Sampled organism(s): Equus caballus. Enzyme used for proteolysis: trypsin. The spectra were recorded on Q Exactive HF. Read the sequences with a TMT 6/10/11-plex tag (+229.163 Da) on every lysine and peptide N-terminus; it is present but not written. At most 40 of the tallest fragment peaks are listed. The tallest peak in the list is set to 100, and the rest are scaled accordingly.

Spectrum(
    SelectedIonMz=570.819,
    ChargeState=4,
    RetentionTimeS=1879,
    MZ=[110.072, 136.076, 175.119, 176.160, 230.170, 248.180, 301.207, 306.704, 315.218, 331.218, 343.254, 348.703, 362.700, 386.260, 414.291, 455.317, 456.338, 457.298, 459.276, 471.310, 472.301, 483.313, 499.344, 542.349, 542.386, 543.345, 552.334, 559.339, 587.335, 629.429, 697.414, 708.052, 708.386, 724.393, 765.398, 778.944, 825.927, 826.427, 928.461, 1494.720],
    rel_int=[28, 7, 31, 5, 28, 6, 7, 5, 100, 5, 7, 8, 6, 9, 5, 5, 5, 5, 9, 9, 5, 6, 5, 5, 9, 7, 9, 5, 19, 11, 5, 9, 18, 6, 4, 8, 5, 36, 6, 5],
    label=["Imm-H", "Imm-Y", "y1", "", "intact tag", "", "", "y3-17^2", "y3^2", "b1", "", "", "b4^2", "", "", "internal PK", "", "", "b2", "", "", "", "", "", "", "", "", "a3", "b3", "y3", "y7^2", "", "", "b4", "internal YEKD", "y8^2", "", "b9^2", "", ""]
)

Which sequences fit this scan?
TQQHYYEKDPKR
Estimated confidence: almost certain

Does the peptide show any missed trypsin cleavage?
Missed cleavages: 2; C-terminal to K8 and K11.

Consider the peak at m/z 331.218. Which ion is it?
m/z 331.218: b1, the first residue (T), charge 1+.

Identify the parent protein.
Glycogen phosphorylase, muscle form (PYGM, P00489, Oryctolagus cuniculus), residues 71 to 82; number of other genes with the same peptide: 1.